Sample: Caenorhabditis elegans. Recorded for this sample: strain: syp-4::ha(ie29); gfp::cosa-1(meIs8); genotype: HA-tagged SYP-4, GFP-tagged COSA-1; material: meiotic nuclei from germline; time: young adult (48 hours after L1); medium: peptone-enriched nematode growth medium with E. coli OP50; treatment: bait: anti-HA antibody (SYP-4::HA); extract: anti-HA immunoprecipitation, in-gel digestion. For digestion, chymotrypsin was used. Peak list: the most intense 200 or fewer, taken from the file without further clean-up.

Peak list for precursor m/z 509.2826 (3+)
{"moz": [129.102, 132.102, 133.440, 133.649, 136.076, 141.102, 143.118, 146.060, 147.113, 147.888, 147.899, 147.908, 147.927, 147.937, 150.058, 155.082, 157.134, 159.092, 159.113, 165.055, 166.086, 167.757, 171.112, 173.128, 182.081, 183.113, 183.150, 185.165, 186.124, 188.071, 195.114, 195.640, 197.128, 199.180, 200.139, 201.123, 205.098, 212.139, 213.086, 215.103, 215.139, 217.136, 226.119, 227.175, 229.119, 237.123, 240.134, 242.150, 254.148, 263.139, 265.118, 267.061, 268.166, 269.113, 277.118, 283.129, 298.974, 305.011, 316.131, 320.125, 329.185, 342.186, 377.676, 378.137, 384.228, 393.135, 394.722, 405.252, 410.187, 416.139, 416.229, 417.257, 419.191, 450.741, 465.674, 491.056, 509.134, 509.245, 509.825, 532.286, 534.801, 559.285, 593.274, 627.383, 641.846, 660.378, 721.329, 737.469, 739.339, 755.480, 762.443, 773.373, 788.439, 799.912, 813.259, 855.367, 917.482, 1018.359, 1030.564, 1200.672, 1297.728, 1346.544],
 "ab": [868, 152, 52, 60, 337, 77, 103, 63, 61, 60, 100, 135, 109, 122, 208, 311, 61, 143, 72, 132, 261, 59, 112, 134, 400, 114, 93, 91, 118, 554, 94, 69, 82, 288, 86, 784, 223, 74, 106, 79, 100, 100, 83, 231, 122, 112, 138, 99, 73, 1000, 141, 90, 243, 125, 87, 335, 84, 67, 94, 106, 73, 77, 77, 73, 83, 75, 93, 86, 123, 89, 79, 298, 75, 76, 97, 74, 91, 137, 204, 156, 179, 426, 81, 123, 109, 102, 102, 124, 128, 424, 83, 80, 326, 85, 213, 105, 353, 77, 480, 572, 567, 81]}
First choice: DLPGIIEGAKDGKGR
Est. probability: 0.99
Next best: none
Chemical formula: C65H112N20O22 | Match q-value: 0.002 | Protein match: Developmentally-regulated GTP-binding protein 1 (CELE_T28D6.6, G5EGL2) | Residues: 115-129 | Taxon: Caenorhabditis elegans | Measured neutral mass: 1524.826 Da | Order not shown by the fragments: D1-L2, G4-I5, G8-A9, G12-R15
Peak identities:
- 417.257: y4
- 532.286: y5
- 660.378: y6
- 788.439: y8
- 394.722: y8++
- 917.482: y9
- 1030.564: y10
- 1200.672: y12
- 1297.728: y13
- 229.119: b2
- 201.123: a2
- 268.166: internal-LPG